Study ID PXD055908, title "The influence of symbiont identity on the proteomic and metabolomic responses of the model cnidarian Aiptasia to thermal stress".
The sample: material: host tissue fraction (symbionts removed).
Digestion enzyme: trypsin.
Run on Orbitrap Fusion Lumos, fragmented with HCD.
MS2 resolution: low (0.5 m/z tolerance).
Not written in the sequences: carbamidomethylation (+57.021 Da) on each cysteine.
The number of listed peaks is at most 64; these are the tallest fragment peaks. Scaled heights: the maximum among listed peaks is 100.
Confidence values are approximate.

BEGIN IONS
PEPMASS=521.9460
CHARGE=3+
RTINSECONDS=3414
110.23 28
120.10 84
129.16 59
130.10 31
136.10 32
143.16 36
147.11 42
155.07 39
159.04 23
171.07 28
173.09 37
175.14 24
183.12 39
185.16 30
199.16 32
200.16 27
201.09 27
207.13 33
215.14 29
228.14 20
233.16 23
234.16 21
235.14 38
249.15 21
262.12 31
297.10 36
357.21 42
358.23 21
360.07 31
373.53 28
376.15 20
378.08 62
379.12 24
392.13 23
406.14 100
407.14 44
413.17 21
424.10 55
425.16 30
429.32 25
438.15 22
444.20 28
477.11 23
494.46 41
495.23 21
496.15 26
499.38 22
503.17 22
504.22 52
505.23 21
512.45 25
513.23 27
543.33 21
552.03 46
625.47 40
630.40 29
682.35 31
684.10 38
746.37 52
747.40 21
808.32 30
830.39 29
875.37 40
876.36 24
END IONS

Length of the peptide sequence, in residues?
14 residues in total.

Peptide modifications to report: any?
No, none to report.

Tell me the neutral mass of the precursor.
Neutral mass: 1562.816 Da; formula: (m/z − 1.00728) × 3.

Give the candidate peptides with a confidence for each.
EANFNLEGGKFPIK, almost certain, 99%

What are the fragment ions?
{"147.11": "y1", "357.21": "y3", "504.22": "y4", "746.37": "y7", "373.53": "y7 2+", "552.03": "y10 2+", "625.47": "y11 2+", "682.35": "y12 2+", "201.09": "b2", "297.10": "b3-H2O", "444.20": "b4-H2O", "173.09": "a2", "429.32": "b8-H2O 2+ or y8-H2O 2+", "438.15": "y8 2+ or b8 2+", "875.37": "b8 or y8", "120.10": "immonium F", "505.23": "y4 13C", "747.40": "y7 13C"}

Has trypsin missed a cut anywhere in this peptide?
Uncut after K10; total 1.

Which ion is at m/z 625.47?
m/z 625.47 is identified as y11 2+, representing the last 11 residues (FNLEGGKFPIK), charge 2+.

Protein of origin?
Tyrosine-protein kinase (A0A913X4K4), residues 315 to 328.